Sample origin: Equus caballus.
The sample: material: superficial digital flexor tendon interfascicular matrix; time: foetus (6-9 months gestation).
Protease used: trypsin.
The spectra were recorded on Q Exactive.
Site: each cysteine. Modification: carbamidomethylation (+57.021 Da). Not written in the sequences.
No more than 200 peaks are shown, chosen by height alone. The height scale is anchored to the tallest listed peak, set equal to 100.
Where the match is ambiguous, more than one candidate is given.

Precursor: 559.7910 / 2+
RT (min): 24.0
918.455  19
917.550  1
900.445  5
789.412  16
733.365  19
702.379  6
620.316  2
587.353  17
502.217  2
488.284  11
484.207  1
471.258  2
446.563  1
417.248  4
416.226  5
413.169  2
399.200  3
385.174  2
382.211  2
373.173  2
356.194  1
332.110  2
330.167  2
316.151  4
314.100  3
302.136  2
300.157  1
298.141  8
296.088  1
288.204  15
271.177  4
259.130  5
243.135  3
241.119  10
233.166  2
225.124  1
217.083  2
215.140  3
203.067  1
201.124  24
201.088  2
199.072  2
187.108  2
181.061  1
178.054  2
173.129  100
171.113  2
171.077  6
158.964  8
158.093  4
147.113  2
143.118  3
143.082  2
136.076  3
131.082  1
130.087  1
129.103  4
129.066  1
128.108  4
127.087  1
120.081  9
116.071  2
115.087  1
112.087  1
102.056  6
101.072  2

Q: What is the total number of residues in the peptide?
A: It has 10 residues.

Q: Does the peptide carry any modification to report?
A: Nope.

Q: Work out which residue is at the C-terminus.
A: Residue: arginine (R).

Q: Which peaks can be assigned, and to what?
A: immonium E = 102.06; immonium R-NH3 = 112.09; int VA-CO = 143.12; y1-NH3 = 158.09; int VA = 171.11; a2 = 173.13; int ES-H2O = 199.07; int AE = 201.09; b2 = 201.12; int SD = 203.07; int LE-CO = 215.14; int ES = 217.08; int LE-H2O = 225.12; int LE = 243.14; y2-NH3 = 271.18; y2 = 288.20; int VAE = 300.16; int SDV = 302.14; int ESD-H2O = 314.10; b3 = 330.17; int ESD = 332.11; int SDVA = 373.17; y3 = 417.25; y4-NH3 = 471.26; y4 = 488.28; y5 = 587.35; y6 = 702.38; y7 = 789.41; y8-H2O = 900.45; y8 = 918.46

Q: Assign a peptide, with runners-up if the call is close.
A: SLESDVAELR, probability 99%

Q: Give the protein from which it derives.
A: Lamin-B2 (LMNB2, A0A3Q2HU54), residues 171 to 180.